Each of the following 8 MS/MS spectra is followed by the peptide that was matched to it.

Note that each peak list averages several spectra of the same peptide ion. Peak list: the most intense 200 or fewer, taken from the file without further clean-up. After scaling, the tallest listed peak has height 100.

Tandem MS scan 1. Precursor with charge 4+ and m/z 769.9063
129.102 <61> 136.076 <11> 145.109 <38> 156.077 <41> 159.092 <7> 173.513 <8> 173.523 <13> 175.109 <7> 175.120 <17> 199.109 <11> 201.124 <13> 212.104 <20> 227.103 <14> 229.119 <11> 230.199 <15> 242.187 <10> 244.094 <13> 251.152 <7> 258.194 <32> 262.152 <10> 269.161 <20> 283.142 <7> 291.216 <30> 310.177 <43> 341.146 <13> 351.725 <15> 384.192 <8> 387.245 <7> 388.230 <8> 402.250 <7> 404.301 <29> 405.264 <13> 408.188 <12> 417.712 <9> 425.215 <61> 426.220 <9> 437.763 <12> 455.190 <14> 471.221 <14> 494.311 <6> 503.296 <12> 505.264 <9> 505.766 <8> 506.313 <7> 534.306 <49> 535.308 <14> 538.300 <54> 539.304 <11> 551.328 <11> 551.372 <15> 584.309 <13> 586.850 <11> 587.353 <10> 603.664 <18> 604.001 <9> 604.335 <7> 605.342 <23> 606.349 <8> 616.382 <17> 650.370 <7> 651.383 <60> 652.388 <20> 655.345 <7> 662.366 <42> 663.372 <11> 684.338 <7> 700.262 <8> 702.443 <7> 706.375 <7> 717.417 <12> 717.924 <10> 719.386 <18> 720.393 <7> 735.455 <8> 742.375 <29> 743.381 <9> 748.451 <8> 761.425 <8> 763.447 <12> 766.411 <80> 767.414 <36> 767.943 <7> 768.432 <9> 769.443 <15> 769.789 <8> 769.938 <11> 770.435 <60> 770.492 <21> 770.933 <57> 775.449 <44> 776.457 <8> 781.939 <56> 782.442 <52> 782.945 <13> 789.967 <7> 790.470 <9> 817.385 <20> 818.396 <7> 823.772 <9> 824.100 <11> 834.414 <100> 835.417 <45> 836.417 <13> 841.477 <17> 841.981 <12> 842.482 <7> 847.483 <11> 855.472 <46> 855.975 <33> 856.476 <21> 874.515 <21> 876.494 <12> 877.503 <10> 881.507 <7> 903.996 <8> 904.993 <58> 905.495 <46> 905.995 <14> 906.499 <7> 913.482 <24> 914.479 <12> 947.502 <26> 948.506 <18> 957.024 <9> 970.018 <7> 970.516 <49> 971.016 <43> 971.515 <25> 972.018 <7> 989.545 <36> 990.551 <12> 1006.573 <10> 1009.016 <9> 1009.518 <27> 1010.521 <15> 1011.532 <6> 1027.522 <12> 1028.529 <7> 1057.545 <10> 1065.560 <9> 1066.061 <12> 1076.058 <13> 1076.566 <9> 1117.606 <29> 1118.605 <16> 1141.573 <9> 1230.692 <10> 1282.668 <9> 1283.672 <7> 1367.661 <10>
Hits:
1. [iTRAQ4plex]-LFEQIVDQIK[iTRAQ4plex]YFDEYFFASGGK[iTRAQ4plex] - probable
Labelled peaks: {"534.306": "b3", "775.449": "b5", "662.366": "b4", "145.109": "intact tag", "989.545": "b7", "258.194": "b1", "291.216": "y1", "1117.606": "b8", "874.515": "b6", "1118.605": "b8 isotope", "230.199": "a1", "535.308": "b3 isotope", "405.264": "b2", "990.551": "b7 isotope", "663.372": "b4 isotope", "136.076": "imm Y", "1230.692": "b9", "776.457": "b5 isotope", "388.230": "y3-17", "387.245": "y3-18", "506.313": "a3"}

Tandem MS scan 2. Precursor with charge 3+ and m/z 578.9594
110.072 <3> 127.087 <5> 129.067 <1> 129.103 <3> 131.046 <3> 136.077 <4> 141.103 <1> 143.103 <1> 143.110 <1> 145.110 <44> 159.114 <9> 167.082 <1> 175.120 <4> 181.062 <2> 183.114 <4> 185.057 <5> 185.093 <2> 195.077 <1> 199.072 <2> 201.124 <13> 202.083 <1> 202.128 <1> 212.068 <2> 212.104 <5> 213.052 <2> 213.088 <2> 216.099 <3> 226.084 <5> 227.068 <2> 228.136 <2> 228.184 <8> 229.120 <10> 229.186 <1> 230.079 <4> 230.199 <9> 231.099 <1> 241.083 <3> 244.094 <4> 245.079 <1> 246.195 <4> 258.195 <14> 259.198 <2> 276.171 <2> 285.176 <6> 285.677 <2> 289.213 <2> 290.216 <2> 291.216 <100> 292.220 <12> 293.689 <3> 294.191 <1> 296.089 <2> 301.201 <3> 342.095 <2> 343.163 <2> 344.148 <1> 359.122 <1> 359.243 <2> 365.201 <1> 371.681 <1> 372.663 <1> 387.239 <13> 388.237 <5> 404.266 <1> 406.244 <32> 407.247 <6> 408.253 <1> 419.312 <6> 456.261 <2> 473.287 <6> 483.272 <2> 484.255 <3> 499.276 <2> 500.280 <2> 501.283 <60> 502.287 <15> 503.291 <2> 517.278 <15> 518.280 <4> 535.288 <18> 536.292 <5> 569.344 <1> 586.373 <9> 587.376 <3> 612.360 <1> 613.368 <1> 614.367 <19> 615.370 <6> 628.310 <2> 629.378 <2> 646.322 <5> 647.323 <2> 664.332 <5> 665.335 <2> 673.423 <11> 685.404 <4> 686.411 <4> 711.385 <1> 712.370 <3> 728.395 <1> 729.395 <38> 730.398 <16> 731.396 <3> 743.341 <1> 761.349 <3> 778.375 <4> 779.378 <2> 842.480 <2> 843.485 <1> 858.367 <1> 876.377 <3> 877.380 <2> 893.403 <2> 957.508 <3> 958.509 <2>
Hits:
1. [iTRAQ4plex]-IENIDLDNEEDK[iTRAQ4plex] - confident
Labelled peaks: {"291.216": "y1", "501.283": "b3", "145.110": "intact tag", "729.395": "b5", "406.244": "y2", "614.367": "b4", "535.288": "y3", "730.398": "b5 isotope", "502.287": "b3 isotope", "517.278": "y3-18", "258.195": "b1", "201.124": "ID-28 internal", "387.239": "b2", "292.220": "y1 isotope", "229.120": "ID internal", "586.373": "a4", "230.199": "a1", "615.370": "b4 isotope", "407.247": "y2 isotope", "473.287": "a3", "646.322": "y4-18", "664.332": "y4", "226.084": "EN-18 internal", "536.292": "y3 isotope", "388.237": "y2-18", "230.079": "DN internal", "244.094": "EN internal", "778.375": "y5", "518.280": "y3-18 isotope", "876.377": "y6-17", "731.396": "b5 2nd isotope", "484.255": "b3-17", "761.349": "y5-17", "712.370": "b5-17", "216.099": "EN-28 internal", "957.508": "b7", "587.376": "a4 isotope", "503.291": "b3 2nd isotope", "647.323": "y4-18 isotope", "228.136": "NI internal", "359.243": "a2", "893.403": "y6", "227.068": "ED-18 internal", "877.380": "y6-17 isotope", "665.335": "y4 isotope", "483.272": "b3-18", "958.509": "b7 isotope", "779.378": "y5 isotope", "259.198": "b1 isotope", "343.163": "NID internal", "842.480": "b6", "202.083": "DN-28 internal", "344.148": "DLD internal", "202.128": "ID-28 internal isotope", "359.122": "DNE internal", "711.385": "b5-18", "408.253": "y2 2nd isotope", "245.079": "ED internal", "843.485": "b6 isotope"}

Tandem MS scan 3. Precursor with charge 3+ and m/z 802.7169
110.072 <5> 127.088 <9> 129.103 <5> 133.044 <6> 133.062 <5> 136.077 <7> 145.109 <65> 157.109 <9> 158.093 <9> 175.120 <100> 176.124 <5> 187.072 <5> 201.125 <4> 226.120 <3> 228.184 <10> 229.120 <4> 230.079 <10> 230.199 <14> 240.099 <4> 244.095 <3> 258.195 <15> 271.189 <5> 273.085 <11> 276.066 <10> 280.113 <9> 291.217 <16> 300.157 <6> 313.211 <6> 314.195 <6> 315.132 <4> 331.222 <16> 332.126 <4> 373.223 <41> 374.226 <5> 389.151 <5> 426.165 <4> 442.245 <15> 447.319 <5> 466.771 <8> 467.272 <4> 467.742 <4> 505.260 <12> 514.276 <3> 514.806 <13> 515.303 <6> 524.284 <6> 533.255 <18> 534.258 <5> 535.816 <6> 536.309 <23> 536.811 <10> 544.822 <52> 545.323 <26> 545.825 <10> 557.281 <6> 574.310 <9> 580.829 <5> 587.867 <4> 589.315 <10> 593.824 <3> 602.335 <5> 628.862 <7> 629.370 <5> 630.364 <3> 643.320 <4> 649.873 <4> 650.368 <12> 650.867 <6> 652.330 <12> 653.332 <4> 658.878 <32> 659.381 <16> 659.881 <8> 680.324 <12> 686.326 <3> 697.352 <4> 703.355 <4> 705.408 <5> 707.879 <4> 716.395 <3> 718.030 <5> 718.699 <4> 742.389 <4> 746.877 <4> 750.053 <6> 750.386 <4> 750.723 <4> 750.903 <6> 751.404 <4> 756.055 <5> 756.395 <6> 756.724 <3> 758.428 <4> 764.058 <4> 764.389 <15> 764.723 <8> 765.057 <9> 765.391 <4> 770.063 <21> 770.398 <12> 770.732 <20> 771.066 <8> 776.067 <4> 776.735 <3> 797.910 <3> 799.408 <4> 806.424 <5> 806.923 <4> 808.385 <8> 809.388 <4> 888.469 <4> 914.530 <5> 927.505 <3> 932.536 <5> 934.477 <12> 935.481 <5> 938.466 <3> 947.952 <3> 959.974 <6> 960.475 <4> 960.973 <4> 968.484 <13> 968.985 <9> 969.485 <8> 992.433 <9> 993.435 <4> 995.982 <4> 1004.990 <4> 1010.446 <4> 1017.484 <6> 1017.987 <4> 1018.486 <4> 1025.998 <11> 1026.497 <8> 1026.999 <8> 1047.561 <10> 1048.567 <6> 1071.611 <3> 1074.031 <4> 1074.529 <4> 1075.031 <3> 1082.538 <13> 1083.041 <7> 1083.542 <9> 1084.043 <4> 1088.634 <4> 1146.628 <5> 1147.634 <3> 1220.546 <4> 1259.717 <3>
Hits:
1. [iTRAQ4plex]-IDC[Carbamidomethyl]FQS[Phospho]DIDK[iTRAQ4plex]LENERR - confident
Labelled peaks: {"175.120": "y1", "145.109": "intact tag", "544.822": "y7^2", "373.223": "b2", "658.878": "y9^2", "545.323": "y7^2 isotope", "536.309": "y7-17^2", "770.063": "p-98^3", "770.732": "p-98^3 2nd isotope", "533.255": "b3", "331.222": "y2", "659.381": "y9^2 isotope", "258.195": "b1", "230.199": "a1", "968.484": "y14-98^2", "770.398": "p-98^3 isotope", "680.324": "b4", "652.330": "a4", "650.368": "y9-17^2", "505.260": "a3", "1025.998": "y15-98^2", "545.825": "y7^2 2nd isotope", "536.811": "y7-17^2 isotope", "276.066": "DC[Carbamidomethyl] internal", "158.093": "y1-17", "574.310": "y4", "992.433": "b7-98", "157.109": "y1-18", "968.985": "y14-98^2 isotope", "808.385": "b5", "659.881": "y9^2 2nd isotope", "1026.999": "y15-98^2 2nd isotope", "771.066": "p-98^3 3rd isotope", "1026.497": "y15-98^2 isotope", "969.485": "y14-98^2 2nd isotope", "650.867": "y9-17^2 isotope", "314.195": "y2-17", "313.211": "y2-18", "750.903": "y11-98^2", "535.816": "y7-18^2", "557.281": "y4-17", "133.044": "imm C(cam)", "374.226": "b2 isotope", "602.335": "y8^2", "176.124": "y1 isotope", "629.370": "K[iTRAQ4plex]LEN internal", "534.258": "b3 isotope", "993.435": "b7-98 isotope", "888.469": "y13-98^2", "1220.546": "b9-98", "751.404": "y11-98^2 isotope", "649.873": "y9-18^2", "799.408": "y6-17", "1088.634": "y7", "746.877": "b10-98^2", "703.355": "y5", "229.120": "DI internal", "653.332": "a4 isotope", "809.388": "b5 isotope", "707.879": "y10-17^2", "201.125": "DI-28 internal", "630.364": "DK[iTRAQ4plex]LE internal", "244.095": "EN internal", "593.824": "y8-17^2", "686.326": "y5-17", "716.395": "y10^2", "1071.611": "y7-17"}

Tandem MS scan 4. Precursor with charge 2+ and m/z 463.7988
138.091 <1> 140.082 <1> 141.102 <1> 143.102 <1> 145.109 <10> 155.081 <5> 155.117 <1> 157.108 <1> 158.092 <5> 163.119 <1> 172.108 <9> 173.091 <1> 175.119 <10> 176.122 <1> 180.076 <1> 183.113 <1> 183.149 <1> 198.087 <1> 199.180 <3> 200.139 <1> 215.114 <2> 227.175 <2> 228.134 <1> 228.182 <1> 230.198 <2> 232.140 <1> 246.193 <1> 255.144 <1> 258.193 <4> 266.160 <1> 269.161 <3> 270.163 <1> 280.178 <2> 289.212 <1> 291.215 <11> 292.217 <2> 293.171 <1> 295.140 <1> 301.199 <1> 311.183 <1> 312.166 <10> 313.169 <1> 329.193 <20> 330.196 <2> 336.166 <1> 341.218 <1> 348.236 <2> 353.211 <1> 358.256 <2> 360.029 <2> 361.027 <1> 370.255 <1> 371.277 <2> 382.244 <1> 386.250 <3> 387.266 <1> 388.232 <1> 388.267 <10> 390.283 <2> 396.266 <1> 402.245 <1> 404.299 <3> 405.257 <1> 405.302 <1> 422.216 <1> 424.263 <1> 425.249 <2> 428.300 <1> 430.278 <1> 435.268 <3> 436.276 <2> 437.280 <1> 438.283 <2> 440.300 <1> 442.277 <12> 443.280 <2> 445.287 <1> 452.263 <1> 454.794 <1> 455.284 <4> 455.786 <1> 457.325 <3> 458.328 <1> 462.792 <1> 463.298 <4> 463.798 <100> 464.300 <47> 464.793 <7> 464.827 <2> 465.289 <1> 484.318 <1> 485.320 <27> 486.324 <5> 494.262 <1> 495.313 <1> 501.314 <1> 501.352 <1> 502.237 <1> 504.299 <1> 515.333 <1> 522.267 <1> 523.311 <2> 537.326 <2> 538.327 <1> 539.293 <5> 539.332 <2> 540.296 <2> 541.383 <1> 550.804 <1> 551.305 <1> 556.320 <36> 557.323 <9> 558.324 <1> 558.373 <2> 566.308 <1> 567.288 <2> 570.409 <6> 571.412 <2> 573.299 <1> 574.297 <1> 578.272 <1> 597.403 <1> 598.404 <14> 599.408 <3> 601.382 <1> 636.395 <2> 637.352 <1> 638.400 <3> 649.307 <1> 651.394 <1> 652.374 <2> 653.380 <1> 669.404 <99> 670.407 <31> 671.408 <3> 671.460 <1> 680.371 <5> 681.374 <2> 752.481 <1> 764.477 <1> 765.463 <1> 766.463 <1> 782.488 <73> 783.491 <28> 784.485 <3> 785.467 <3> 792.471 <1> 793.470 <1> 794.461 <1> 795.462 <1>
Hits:
1. [iTRAQ4plex]-ILNIPGR - confident
Labelled peaks: {"463.798": "p^2", "669.404": "y6", "464.300": "p^2 isotope", "556.320": "y5", "670.407": "y6 isotope", "485.320": "b3", "329.193": "y3", "598.404": "b4", "442.277": "y4", "145.109": "intact tag", "312.166": "y3-17", "175.119": "y1", "557.323": "y5 isotope", "464.793": "p^2 2nd isotope", "570.409": "a4", "155.081": "PG internal", "539.293": "y5-17", "158.092": "y1-17", "486.324": "b3 isotope", "258.193": "b1", "455.284": "p-17^2", "599.408": "b4 isotope", "457.325": "a3", "671.408": "y6 2nd isotope", "443.280": "y4 isotope", "230.198": "a1", "330.196": "y3 isotope", "652.374": "y6-17", "425.249": "y4-17", "215.114": "y2-17", "540.296": "y5-17 isotope", "571.412": "a4 isotope", "371.277": "b2", "311.183": "y3-18", "313.169": "y3-17 isotope", "454.794": "p-18^2", "424.263": "y4-18", "455.786": "p-17^2 isotope", "653.380": "y6-17 isotope", "228.134": "LN internal", "341.218": "LNI internal", "200.139": "LN-28 internal", "558.324": "y5 2nd isotope", "458.328": "a3 isotope", "752.481": "b6", "157.108": "y1-18", "465.289": "p^2 3rd isotope", "176.122": "y1 isotope", "232.140": "y2"}

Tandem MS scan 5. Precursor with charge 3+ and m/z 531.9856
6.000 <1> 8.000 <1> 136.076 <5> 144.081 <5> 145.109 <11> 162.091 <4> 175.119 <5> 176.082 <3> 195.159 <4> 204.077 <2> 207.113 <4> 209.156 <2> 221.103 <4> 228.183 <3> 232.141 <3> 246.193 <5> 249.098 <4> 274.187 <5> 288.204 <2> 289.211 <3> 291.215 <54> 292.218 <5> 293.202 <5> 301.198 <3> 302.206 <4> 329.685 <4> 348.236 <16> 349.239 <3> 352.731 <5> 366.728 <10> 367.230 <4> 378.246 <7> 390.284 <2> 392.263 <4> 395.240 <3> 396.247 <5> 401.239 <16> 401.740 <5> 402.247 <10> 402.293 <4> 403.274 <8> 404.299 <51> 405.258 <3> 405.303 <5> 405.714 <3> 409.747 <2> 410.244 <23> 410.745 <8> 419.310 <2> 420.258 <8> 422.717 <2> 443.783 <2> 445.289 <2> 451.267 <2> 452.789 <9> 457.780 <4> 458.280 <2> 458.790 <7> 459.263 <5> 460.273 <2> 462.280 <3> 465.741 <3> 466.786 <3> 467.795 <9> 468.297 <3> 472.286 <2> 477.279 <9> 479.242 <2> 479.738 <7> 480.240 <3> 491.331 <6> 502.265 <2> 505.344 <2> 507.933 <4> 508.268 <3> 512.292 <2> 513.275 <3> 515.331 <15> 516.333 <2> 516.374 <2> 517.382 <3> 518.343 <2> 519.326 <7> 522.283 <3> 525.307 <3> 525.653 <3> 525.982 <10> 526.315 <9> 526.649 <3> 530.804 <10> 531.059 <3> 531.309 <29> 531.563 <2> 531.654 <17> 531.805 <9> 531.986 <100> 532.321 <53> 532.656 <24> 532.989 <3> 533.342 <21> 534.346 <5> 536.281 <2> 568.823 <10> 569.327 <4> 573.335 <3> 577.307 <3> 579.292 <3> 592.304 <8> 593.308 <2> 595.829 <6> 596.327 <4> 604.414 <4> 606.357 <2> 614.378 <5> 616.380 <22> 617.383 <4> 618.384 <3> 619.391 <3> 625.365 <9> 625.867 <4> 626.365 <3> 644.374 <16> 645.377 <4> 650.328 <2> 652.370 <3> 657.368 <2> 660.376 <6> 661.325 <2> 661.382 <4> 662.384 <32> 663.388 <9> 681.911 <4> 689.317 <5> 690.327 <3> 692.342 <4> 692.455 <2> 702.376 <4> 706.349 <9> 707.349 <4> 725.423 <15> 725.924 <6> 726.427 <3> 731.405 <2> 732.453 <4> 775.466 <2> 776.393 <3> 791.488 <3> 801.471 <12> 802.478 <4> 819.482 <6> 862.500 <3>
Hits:
1. [iTRAQ4plex]-K[iTRAQ4plex]VSESIEELK[iTRAQ4plex] - confident
Labelled peaks: {"531.986": "p^3", "291.215": "y1", "532.321": "p^3 isotope", "404.299": "y2", "662.384": "y4", "532.656": "p^3 2nd isotope", "410.244": "b5^2", "401.239": "b5-18^2", "644.374": "y4-18", "515.331": "y3-18", "801.471": "b5-18", "145.109": "intact tag", "366.728": "b4^2", "525.982": "p-18^3", "663.388": "y4 isotope", "526.315": "p-18^3 isotope", "410.745": "b5^2 isotope", "819.482": "b5", "595.829": "b8^2", "274.187": "y1-17", "405.303": "y2 isotope", "401.740": "b5-18^2 isotope", "292.218": "y1 isotope", "293.202": "b3-18^2", "457.780": "b6-18^2", "596.327": "b8^2 isotope", "732.453": "b4", "367.230": "b4^2 isotope", "302.206": "b3^2", "802.478": "b5-18 isotope", "645.377": "y4-18 isotope", "466.786": "b6^2", "532.989": "p^3 3rd isotope", "862.500": "y6", "526.649": "p-18^3 2nd isotope", "652.370": "b9^2", "791.488": "a5", "209.156": "b1^2", "458.280": "b6-18^2 isotope", "775.466": "y5", "516.333": "y3-18 isotope", "516.374": "b2"}

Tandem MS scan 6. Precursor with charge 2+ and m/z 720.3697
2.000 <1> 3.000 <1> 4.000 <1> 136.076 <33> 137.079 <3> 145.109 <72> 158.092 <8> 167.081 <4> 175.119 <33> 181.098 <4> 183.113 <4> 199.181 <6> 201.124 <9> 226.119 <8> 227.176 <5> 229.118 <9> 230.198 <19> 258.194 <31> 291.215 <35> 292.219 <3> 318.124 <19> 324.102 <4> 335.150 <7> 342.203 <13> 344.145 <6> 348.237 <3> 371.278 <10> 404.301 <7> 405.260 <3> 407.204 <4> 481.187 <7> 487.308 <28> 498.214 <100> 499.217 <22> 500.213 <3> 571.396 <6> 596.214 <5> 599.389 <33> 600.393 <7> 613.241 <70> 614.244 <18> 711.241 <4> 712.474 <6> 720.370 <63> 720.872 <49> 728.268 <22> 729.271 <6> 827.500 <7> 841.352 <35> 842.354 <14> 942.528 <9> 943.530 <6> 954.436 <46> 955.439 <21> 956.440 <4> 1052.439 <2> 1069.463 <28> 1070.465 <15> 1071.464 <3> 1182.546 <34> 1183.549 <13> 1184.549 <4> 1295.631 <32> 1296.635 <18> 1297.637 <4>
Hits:
1. [iTRAQ4plex]-LLDIIDDYC[Carbamidomethyl]R - confident
Labelled peaks: {"498.214": "y3", "145.109": "intact tag", "613.241": "y4", "720.370": "p^2", "720.872": "p^2 isotope", "954.436": "y7", "841.352": "y6", "1182.546": "y9", "136.076": "imm Y", "599.389": "b4", "175.119": "y1", "258.194": "b1", "1069.463": "y8", "499.217": "y3 isotope", "728.268": "y5", "955.439": "y7 isotope", "318.124": "y2-17", "230.198": "a1", "614.244": "y4 isotope", "1070.465": "y8 isotope", "842.354": "y6 isotope", "342.203": "LDI internal", "1183.549": "y9 isotope", "371.278": "b2", "942.528": "b7", "229.118": "LD internal", "201.124": "LD-28 internal", "158.092": "y1-17", "481.187": "y3-17", "600.393": "b4 isotope", "335.150": "y2", "827.500": "b6", "943.530": "b7 isotope", "344.145": "IDD internal", "729.271": "y5 isotope", "712.474": "b5", "571.396": "a4", "199.181": "II-28 internal", "227.176": "II internal", "596.214": "y4-17", "324.102": "YC[Carbamidomethyl] internal", "956.440": "y7 2nd isotope", "711.241": "y5-17", "1184.549": "y9 2nd isotope", "500.213": "y3 2nd isotope", "1071.464": "y8 2nd isotope", "137.079": "imm Y isotope", "1052.439": "y8-17"}

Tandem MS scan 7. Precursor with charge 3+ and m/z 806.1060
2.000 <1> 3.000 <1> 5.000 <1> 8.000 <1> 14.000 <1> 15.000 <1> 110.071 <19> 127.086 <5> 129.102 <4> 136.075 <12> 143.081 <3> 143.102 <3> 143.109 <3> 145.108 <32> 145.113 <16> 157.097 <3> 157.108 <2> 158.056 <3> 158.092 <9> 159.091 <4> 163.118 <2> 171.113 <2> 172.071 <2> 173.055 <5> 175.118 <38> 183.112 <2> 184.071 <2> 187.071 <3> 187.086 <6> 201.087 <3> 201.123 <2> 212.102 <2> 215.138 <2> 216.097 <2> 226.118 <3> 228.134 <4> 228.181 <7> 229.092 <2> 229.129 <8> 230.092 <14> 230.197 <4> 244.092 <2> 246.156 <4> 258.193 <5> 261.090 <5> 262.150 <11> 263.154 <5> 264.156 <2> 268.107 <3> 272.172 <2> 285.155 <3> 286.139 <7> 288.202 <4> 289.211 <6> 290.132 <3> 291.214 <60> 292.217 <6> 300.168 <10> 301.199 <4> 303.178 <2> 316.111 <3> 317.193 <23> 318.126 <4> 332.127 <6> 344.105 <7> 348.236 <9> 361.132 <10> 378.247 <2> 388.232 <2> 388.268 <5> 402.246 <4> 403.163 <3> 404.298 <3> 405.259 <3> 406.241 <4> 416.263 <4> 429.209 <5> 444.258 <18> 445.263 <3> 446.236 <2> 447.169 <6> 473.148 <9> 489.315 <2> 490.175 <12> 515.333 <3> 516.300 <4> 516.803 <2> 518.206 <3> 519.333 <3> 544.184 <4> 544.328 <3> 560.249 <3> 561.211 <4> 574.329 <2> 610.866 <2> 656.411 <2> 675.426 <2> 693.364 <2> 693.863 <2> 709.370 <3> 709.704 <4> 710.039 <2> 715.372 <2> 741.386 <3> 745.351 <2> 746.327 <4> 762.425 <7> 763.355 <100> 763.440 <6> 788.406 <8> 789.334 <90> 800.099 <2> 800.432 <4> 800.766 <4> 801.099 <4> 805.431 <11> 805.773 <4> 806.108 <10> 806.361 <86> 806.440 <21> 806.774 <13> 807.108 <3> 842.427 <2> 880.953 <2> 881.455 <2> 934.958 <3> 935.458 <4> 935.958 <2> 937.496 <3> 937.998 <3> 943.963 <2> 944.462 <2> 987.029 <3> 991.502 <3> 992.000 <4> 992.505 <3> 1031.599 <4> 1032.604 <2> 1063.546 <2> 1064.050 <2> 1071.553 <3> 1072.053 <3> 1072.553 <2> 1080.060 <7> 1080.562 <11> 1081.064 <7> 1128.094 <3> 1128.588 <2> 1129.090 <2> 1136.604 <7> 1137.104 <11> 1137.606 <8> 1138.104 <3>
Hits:
1. [iTRAQ4plex]-IGEVIGGSQREDNLERLDK[iTRAQ4plex] - probable
Labelled peaks: {"291.214": "y1", "145.108": "intact tag", "806.440": "p^3 isotope", "444.258": "b3", "806.774": "p^3 2nd isotope", "1080.562": "y18^2 isotope", "806.108": "p^3", "1080.060": "y18^2", "1081.064": "y18^2 2nd isotope", "292.217": "y1 isotope", "258.193": "b1", "416.263": "a3", "406.241": "y2", "800.766": "p-17^3 isotope", "516.300": "y7^2", "1031.599": "y7", "801.099": "p-17^3 2nd isotope", "230.197": "a1", "800.432": "p-17^3", "1071.553": "y18-17^2", "937.998": "y15^2 isotope", "445.263": "b3 isotope", "937.496": "y15^2", "987.029": "y16^2", "807.108": "p^3 3rd isotope", "1072.053": "y18-17^2 isotope", "516.803": "y7^2 isotope", "880.953": "y14^2", "1064.050": "b18^2 isotope", "800.099": "p-18^3", "388.232": "y2-18", "1072.553": "y18-17^2 2nd isotope", "656.411": "b5", "881.455": "y14^2 isotope", "693.863": "b12^2 isotope", "675.426": "y4", "693.364": "b12^2", "1032.604": "y7 isotope", "1063.546": "b18^2"}

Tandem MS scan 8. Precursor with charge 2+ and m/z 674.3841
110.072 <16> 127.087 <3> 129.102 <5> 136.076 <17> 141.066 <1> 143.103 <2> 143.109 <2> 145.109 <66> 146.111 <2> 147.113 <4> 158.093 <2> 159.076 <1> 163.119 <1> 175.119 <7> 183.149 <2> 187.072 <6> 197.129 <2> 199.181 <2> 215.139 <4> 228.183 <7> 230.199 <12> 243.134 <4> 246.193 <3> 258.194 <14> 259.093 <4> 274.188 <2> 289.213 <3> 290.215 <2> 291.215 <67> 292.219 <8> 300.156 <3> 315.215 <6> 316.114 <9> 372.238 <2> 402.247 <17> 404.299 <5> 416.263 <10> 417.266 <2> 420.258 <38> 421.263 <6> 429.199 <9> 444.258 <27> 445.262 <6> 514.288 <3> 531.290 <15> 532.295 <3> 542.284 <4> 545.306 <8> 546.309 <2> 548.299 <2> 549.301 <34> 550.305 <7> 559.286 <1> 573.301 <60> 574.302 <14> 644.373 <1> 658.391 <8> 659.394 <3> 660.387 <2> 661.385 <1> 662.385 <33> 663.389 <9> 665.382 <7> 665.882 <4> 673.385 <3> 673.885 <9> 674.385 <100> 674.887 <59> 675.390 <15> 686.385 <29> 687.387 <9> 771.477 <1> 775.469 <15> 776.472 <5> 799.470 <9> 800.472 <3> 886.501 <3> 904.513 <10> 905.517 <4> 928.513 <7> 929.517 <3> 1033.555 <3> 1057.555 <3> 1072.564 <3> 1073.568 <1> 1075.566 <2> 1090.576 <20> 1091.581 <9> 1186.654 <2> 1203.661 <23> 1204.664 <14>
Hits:
1. [iTRAQ4plex]-LGEEIIEEK[iTRAQ4plex] - confident
Labelled peaks: {"674.385": "p^2", "291.215": "y1", "145.109": "intact tag", "573.301": "b4", "674.887": "p^2 isotope", "420.258": "y2", "549.301": "y3", "662.385": "y4", "686.385": "b5", "444.258": "b3", "1090.576": "y8", "402.247": "y2-18", "675.390": "p^2 2nd isotope", "531.290": "y3-18", "775.469": "y5", "258.194": "b1", "574.302": "b4 isotope", "230.199": "a1", "904.513": "y6", "416.263": "a3", "799.470": "b6", "316.114": "GEE internal", "1091.581": "y8 isotope", "687.387": "b5 isotope", "663.389": "y4 isotope", "429.199": "GEEI internal", "658.391": "a5", "545.306": "a4", "292.219": "y1 isotope", "928.513": "b7", "665.382": "p-18^2", "550.305": "y3 isotope", "445.262": "b3 isotope", "315.215": "b2", "421.263": "y2 isotope", "187.072": "GE internal", "776.472": "y5 isotope", "259.093": "EE internal", "905.517": "y6 isotope", "215.139": "EI-28 internal", "243.134": "EI internal", "665.882": "p-18^2 isotope", "800.472": "b6 isotope", "929.517": "b7 isotope", "532.295": "y3-18 isotope", "886.501": "y6-18", "1072.564": "y8-18", "1033.555": "y7", "1057.555": "b8", "659.394": "a5 isotope", "546.309": "a4 isotope", "146.111": "intact tag isotope", "417.266": "a3 isotope", "660.387": "a5 2nd isotope", "274.188": "y1-17", "159.076": "GE-28 internal", "661.385": "a5 3rd isotope", "644.373": "y4-18", "1073.568": "y8-18 isotope", "771.477": "a6"}

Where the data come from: Sample organism: Plasmodium falciparum. Fragmentation | HCD.